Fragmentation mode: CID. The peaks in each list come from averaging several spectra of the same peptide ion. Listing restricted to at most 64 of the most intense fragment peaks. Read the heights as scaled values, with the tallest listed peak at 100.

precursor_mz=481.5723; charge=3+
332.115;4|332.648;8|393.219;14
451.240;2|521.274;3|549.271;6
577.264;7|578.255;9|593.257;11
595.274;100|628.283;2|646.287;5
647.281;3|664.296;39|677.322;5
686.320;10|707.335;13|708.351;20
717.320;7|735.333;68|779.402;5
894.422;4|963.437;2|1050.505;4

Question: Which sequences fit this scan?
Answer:
1. APSHGVDAIDSFAR	99%

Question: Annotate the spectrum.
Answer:
* 332.648 = b7^2+
* 393.219 = y3
* 521.274 = a6
* 549.271 = b6
* 577.264 = y5-18
* 578.255 = y5-17
* 593.257 = internal PSHGVD
* 595.274 = y5
* 646.287 = b7-18
* 647.281 = b7-18 isotope
* 664.296 = b7
* 677.322 = y13-18^2+
* 686.320 = y13^2+
* 707.335 = a8
* 708.351 = y6
* 717.320 = b8-18
* 735.333 = b8
* 779.402 = y7
* 894.422 = y8
* 963.437 = b10

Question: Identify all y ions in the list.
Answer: y3, y5, y6, y7, y8 and y13.